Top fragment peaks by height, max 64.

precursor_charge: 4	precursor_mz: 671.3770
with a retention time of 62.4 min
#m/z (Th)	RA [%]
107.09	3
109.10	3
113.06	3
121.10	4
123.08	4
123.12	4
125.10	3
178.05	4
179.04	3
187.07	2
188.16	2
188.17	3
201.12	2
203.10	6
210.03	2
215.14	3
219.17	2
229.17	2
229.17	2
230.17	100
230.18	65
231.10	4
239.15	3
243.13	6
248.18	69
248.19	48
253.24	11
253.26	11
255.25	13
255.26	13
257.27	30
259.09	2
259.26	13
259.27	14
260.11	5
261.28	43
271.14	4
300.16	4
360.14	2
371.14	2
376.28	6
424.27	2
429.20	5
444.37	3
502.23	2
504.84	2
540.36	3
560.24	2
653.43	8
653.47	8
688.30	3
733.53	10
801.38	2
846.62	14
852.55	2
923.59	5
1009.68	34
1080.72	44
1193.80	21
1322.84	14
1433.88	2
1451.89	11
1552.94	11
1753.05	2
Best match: ADLEMQIESLTEELAYLK[TMT6plex]K[TMT6plex] (confidence 99%)
Modified residues: a TMT 6/10/11-plex tag on K18 and a TMT 6/10/11-plex tag on K19 | Monoisotopic mass: 2681.4603 Da | Bonds covered: 16 of 18 | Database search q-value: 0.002 | From protein: Keratin, type I cytoskeletal 10 (KRT10, P13645) | Position in protein: 267-285 | Order not shown by the fragments: A1-D2, S9-L10
Peak annotations: b2 at 187.07, cleaved tag at 230.17, b3 at 300.16, int. TEE at 360.14, y1 at 376.28, b4 at 429.20, int. LEMQ at 502.23, b5 at 560.24, b6 at 688.30, y2 at 733.53, b7 at 801.38, y3 at 846.62, y4 at 1009.68, y5 at 1080.72, y6 at 1193.80, y7 at 1322.84, y8-H2O at 1433.88, y8 at 1451.89, y9 at 1552.94, y11 at 1753.05

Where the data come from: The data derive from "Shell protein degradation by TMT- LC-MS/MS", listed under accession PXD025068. Taxonomy: Spondylus gaederopus. Recorded for this sample: material: shell powder; extract: intracrystalline proteins, acid-soluble and acid-insoluble matrix combined; treatment: artificial ageing by heating at 110 °C; tmt channels: heating times 0, 1, 2, 4, 8, 16, 24, 48, 96, 240 h plus blank. Protease: trypsin. These spectra were measured on Q Exactive HF.